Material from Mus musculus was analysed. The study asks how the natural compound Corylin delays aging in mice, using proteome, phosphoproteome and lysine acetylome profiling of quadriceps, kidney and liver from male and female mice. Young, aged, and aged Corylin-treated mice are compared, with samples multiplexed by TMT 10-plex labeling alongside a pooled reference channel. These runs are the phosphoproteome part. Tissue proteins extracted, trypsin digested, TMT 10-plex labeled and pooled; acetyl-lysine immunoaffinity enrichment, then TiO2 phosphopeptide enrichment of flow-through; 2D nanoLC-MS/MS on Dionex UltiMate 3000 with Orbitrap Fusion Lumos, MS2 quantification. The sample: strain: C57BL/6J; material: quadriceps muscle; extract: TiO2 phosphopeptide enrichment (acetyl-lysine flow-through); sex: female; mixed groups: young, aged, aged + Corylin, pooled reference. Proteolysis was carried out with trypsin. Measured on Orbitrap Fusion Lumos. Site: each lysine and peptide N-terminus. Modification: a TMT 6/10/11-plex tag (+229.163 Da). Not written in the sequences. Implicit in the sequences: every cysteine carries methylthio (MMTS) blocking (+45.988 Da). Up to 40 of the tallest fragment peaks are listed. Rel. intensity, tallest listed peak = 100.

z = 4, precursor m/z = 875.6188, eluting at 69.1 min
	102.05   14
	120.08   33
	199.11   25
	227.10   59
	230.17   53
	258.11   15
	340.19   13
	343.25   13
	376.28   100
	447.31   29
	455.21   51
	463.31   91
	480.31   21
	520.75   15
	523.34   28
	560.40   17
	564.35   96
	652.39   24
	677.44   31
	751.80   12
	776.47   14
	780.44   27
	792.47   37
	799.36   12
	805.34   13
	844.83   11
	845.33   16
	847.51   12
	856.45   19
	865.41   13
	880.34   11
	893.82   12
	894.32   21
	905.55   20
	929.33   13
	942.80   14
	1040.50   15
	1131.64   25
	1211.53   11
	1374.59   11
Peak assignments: 376.28 (y1); 463.31 (y2); 564.35 (y3); 677.44 (y4); 792.47 (y5); 905.55 (y6); 1131.64 (y8); 343.25 (b1); 480.31 (b2); 856.45 (b6); 942.80 (b14(2+)); 1040.50 (b8-98); 520.75 (b8-98(2+)); 893.82 (b14-98(2+)); 929.33 (b15-98(2+)); 199.11 (int(EP-28)); 227.10 (int(EP)); 258.11 (int(GEA)); 340.19 (int(PEL)); 455.21 (int(PELD)); 102.05 (imm(E)); 120.08 (imm(F)); 230.17 (intact tag); 894.32 (b14-98(2+) M+1)
Best match: LHGGFDS(+79.97)DCS(+79.97)EDGEALNGEPELDLTSK (confidence 0.99)
PTMs: phosphorylation on S7 and phosphorylation on S10 | Molecular formula: C134[13C]8H223N33[15N]2O59P2S2 | Matched intensity: 76% | Bonds covered: 11 of 26 | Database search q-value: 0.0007 | Neutral mass: 3498.446 Da | Stretches of unproven order: G3-D6, S7-E14, A15-E19, P20-E21